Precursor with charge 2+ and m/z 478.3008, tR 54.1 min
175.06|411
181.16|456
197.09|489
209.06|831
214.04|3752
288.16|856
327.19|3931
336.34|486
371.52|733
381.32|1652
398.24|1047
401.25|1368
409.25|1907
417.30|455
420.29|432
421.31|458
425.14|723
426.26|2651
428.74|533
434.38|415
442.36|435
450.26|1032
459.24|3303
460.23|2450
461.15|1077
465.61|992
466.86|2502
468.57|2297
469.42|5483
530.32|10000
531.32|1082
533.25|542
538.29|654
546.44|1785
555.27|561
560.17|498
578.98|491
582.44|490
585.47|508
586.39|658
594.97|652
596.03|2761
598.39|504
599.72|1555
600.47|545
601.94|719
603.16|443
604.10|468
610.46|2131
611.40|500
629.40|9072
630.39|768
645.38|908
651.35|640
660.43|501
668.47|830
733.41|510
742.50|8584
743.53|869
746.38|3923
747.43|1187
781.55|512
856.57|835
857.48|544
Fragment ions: 175.06 y1 +R | 288.16 y2 +I | 401.25 y3 +I | 530.32 y4 +E | 629.40 y5 +V | 742.50 y6 +L | 856.57 y7 +N | 428.74 y7++ | 214.04 b2 +VN | 327.19 b3 +L | 426.26 b4 +V | 555.27 b5 +E | 668.47 b6 +I | 781.55 b7 +I | 197.09 b2-NH3 | 409.25 b4-NH3 | 538.29 b5-NH3 | 651.35 b6-NH3 | 398.24 a4 | 469.42 parent-H2O++ | 531.32 y4 13C | 630.39 y5 13C | 743.53 y6 13C | 857.48 y7 13C
Proposed peptides:
- VNLVEIIR: 99%
Mods: none | Molecular formula: C43H78N12O12 | Calculated mass: 954.5862 Da | Precursor error: +0.9 ppm | Share of listed intensity explained: 57% | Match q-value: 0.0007 | Organism: Butyrivibrio fibrisolvens | Observed mass: 954.587 Da | Residues the ladder does not order: none

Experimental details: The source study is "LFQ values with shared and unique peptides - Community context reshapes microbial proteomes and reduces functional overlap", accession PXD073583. Conditions of this sample: medium: YCFA medium. The peptides come from proteins digested with trypsin. Fragmentation technique: CID. The fragment scans are low resolution (about ±0.5 m/z).